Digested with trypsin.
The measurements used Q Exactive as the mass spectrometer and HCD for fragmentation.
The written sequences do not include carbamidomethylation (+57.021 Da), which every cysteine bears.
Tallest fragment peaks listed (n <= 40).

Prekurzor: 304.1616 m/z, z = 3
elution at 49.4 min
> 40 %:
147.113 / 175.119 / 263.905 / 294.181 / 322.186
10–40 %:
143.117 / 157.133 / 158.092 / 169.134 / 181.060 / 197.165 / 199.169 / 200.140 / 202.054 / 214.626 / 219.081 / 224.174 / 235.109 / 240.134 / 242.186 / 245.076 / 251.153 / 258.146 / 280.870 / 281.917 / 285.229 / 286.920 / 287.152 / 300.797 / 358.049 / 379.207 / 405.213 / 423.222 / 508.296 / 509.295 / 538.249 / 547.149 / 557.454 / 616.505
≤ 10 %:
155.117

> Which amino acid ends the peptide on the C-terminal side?
Lysine (K).

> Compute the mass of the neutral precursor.
909.463 Da, where the mass equals 3 times (m/z − 1.00728).

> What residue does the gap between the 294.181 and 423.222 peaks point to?
That is a gap of 129.041, so it matches glutamate (E) (residue mass 129.043).

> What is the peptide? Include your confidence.
KIMDEFK
Chance of being right: 98%

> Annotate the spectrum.
y1 147.113; b2-H2O 224.174; b2 242.186; y2 294.181; y3-H2O 405.213; y3 423.222; y4 538.249

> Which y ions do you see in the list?
y1, y2, y3 and y4.